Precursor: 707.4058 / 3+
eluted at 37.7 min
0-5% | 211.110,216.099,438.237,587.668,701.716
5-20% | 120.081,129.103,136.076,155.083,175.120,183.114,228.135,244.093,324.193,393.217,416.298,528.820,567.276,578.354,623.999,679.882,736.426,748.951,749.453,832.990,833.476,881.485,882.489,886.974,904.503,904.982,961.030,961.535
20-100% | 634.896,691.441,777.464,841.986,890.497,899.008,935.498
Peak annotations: 175.120 [y1+ +R], 416.298 [y3+ +KL], 528.820 [y9++], 578.354 [y10++ +V], 634.896 [y11++ +L], 691.441 [y12++ +I], 748.951 [y13++ +D], 777.464 [y14++ +G], 841.986 [y15++ +E], 899.008 [y16++ +N], 211.110 [b2+ +[-17.0265]-QV], 324.193 [b3+ +I], 438.237 [b4+ +N], 567.276 [b5+ +E], 833.476 [y15-NH3++], 890.497 [y16-NH3++], 183.114 [a2+], 216.099 [int(NE-CO)], 228.135 [int(IN)], 244.093 [int(NE)], 749.453 [y13++ iso1]
Possible sequences:
- [-17.0265]-QVINEGDILVALGRNEKLR	99%
Molecular formula: C92H158N28O29 | Precursor error: +9.7 ppm | Share of listed intensity explained: 70% | Backbone bonds with an ion: 11 of 18 | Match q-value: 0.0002 | Protein: Trk system potassium uptake protein TrkA (SAMN02745219_01385, A0A1M6F708)

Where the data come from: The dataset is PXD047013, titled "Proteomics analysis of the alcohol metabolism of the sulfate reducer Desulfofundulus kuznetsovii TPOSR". Sample origin: Desulfofundulus sp. TPOSR. Recorded for this sample: strain: TPOSR (DSM 110707); genome: GCF_011393055.1; material: cells; treatment: lactate (20 mM) as electron donor; time: mid-exponential phase. Proteins were subjected to digestion with trypsin. Acquisition: HCD on Orbitrap Exploris 480.